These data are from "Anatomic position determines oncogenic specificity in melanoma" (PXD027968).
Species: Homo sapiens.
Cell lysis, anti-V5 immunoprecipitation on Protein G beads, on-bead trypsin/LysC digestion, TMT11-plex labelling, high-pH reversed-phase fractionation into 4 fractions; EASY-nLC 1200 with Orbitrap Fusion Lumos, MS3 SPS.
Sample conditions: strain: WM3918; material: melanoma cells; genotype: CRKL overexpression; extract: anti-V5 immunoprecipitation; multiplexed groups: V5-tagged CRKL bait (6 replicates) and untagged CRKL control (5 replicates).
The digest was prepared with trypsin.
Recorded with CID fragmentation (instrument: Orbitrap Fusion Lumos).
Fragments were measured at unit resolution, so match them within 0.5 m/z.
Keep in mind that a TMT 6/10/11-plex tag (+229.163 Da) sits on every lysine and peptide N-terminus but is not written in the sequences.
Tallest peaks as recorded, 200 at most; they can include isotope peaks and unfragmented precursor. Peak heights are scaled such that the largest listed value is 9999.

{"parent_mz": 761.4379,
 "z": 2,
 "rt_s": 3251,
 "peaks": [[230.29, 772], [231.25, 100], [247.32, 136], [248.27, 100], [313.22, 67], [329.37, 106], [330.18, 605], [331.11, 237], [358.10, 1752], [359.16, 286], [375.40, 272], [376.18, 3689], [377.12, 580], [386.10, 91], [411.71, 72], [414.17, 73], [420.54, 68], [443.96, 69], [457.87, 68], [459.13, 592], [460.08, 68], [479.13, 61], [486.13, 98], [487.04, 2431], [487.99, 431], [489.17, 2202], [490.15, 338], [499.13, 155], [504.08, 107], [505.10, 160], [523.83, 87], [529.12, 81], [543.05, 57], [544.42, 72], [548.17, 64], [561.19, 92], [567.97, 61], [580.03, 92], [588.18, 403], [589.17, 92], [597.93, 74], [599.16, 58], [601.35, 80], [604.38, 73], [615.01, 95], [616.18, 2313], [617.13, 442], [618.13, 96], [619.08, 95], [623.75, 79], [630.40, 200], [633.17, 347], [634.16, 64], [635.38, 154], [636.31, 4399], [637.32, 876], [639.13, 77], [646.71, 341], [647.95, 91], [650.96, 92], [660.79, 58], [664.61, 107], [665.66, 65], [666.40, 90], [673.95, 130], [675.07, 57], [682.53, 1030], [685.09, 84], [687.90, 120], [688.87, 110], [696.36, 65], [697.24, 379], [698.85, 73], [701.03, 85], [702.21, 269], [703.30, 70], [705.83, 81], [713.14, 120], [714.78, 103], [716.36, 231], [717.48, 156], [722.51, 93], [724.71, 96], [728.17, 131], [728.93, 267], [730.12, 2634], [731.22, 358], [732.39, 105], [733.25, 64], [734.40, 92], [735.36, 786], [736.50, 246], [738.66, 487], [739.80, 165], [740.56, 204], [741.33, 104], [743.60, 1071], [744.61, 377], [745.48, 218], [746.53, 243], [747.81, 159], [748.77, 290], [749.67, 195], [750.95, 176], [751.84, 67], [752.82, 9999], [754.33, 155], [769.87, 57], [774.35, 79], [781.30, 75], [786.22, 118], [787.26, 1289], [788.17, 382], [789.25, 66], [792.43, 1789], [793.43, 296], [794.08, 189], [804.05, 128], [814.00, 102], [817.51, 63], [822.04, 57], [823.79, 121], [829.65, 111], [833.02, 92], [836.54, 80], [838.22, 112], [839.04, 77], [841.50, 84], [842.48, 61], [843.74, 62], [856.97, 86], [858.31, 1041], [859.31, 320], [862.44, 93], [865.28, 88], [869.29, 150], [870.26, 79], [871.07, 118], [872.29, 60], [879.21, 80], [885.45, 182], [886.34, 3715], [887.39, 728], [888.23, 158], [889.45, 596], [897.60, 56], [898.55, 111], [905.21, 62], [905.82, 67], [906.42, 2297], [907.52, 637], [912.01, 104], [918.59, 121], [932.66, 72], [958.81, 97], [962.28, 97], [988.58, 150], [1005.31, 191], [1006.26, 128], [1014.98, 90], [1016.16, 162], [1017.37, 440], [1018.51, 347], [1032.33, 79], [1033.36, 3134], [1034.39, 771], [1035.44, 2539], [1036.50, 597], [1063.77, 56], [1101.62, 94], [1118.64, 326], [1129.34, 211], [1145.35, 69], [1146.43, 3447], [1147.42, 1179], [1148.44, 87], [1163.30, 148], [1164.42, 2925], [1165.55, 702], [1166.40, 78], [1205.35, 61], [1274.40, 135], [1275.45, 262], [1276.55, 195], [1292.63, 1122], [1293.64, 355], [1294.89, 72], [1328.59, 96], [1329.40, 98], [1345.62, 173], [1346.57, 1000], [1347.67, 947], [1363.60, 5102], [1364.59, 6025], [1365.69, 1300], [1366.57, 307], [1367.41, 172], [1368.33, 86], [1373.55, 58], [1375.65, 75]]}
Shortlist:
* QEENGVFIK, probability 0.99
Formula: C63[13C]8H114N14[15N]2O20
Error: +0.5 ppm
Bond coverage: 8 of 8
From protein: tRNA (guanine(27)-N(2))-dimethyltransferase (TRMT1L, Q7Z2T5)
Protein's organism: Homo sapiens
Precursor neutral mass: 1520.861 Da
Residues the ladder does not order: none
Assignments: 376.18 = y(1); 489.17 = y(2); 636.31 = y(3); 735.36 = y(4); 792.43 = y(5); 906.42 = y(6); 1035.44 = y(7); 1164.42 = y(8); 358.10 = b(1); 487.04 = b(2); 616.18 = b(3); 730.12 = b(4); 787.26 = b(5); 886.34 = b(6); 1033.36 = b(7); 1146.43 = b(8); 889.45 = y(6)-NH3; 1017.37 = y(7)-H2O; 330.18 = a(1); 459.13 = a(2); 588.18 = a(3); 702.21 = a(4); 858.31 = a(6); 377.12 = y(1) 13C; 487.99 = b(2) 13C; 490.15 = y(2) 13C; 617.13 = b(3) 13C; 637.32 = y(3) 13C; 731.22 = b(4) 13C; 736.50 = y(4) 13C; 788.17 = b(5) 13C; 793.43 = y(5) 13C; 887.39 = b(6) 13C; 907.52 = y(6) 13C; 1034.39 = b(7) 13C; 1036.50 = y(7) 13C; 1147.42 = b(8) 13C; 1165.55 = y(8) 13C